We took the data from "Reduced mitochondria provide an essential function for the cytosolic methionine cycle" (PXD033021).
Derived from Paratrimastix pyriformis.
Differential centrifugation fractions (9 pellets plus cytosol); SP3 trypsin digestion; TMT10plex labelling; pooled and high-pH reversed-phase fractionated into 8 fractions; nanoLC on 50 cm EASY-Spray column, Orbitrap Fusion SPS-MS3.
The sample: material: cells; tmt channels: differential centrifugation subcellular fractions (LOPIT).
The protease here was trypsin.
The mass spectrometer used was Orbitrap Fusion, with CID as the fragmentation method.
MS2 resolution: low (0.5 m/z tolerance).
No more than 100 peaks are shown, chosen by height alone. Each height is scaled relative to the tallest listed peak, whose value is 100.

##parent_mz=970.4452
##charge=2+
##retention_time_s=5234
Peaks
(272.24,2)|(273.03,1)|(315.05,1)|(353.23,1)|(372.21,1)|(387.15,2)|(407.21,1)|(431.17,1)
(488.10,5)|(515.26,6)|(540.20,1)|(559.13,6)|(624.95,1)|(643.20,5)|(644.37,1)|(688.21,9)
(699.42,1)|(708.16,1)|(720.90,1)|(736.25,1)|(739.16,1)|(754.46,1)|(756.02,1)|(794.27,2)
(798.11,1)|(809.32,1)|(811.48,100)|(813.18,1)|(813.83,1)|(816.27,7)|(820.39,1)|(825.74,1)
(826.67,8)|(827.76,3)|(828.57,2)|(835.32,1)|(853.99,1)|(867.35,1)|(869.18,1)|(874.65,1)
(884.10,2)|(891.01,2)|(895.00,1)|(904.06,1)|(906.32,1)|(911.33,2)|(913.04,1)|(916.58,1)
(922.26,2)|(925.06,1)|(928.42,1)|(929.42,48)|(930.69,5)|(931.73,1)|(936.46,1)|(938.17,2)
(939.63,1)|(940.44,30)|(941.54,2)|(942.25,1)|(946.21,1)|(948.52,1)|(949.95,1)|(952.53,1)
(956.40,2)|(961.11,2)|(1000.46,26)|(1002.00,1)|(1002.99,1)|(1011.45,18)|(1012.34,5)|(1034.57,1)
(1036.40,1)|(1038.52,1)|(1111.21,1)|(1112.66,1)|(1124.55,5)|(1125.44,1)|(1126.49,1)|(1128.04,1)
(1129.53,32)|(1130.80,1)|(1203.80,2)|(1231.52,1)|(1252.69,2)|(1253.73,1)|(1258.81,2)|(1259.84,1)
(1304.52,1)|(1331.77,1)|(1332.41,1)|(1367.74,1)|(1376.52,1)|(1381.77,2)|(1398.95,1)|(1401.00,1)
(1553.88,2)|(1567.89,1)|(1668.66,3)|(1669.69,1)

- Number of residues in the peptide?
  Number of residues: 17.

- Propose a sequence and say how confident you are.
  {"(ac)-MQEGAEQIAEPAQQDPR": 0.99}

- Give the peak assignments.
  y2 (272.24); y3 (387.15); y4 (515.26); y5 (643.20); y7 (811.48); y8 (940.44); y9 (1011.45); y10 (1124.55); y11 (1252.69); y16++ (884.10); b4 (488.10); b5 (559.13); b6 (688.21); b7 (816.27); b8 (929.42); b9 (1000.46); b10 (1129.53); b15 (1668.66); y7-NH3 (794.27); b8-H2O (911.33); y5 isotope (644.37); y8 isotope (941.54); y9 isotope (1012.34); y10 isotope (1125.44); y11 isotope (1253.73); b15 isotope (1669.69)

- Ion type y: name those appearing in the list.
  y2, y3, y4, y5, y7, y8, y9, y10, y11 and y16.